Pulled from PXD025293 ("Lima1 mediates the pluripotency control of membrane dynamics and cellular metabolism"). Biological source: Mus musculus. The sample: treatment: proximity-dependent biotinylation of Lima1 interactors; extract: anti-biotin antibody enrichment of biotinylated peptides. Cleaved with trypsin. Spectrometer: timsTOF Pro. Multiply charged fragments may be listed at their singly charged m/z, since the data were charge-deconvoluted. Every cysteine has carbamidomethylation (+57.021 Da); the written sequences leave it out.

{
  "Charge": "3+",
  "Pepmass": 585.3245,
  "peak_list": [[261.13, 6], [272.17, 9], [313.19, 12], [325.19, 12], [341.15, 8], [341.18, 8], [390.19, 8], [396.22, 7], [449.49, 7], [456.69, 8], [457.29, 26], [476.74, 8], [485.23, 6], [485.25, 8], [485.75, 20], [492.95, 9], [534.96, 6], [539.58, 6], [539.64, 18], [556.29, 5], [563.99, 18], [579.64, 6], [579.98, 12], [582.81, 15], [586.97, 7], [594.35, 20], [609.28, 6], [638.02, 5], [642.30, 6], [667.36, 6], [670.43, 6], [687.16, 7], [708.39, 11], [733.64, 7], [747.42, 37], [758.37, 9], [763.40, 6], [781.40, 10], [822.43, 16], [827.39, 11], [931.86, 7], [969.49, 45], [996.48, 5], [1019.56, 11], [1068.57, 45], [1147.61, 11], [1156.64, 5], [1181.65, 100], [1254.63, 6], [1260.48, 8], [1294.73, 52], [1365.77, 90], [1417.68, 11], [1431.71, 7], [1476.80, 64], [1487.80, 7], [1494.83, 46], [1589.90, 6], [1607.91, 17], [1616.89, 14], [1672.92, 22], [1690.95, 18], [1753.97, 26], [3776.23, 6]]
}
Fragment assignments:
| m/z | ion |
|---|---|
| 272.17 | y2+ +PR |
| 457.29 | y4+ +GK |
| 594.35 | y5+ +H |
| 708.39 | y6+ +N |
| 822.43 | y7+ +N |
| 969.49 | y8+ +F |
| 485.25 | y8++ |
| 1068.57 | y9+ +V |
| 1181.65 | y10+ +L |
| 1294.73 | y11+ +I |
| 1365.77 | y12+ +A |
| 747.42 | y13++ +Q |
| 261.13 | b2+ +M[Oxidation]I |
| 476.74 | y8-NH3++ |
| 582.81 | y10-NH3++ |
| 1476.80 | y13-NH3+ |
| 1589.90 | y14-NH3+ |
| 325.19 | b3-CH4SO+ |
| 556.29 | b5-NH3+ |
| 781.40 | b14-H2O++ |
| 563.99 | precursor-CH4SO+++ |
| 579.64 | precursor-NH3+++ |
| 313.19 | internal IQA |
Best candidate: M[Oxidation]IQAILVFNNHGKPR - 99%
PTMs: oxidation on M1
Precursor error: +3.4 ppm
Share of listed intensity explained: 59%
Bond coverage: 11 of 14
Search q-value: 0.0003
Protein match: AP-3 complex subunit sigma-2 (Ap3s2, Q8BSZ2)
Neutral mass: 1752.952 Da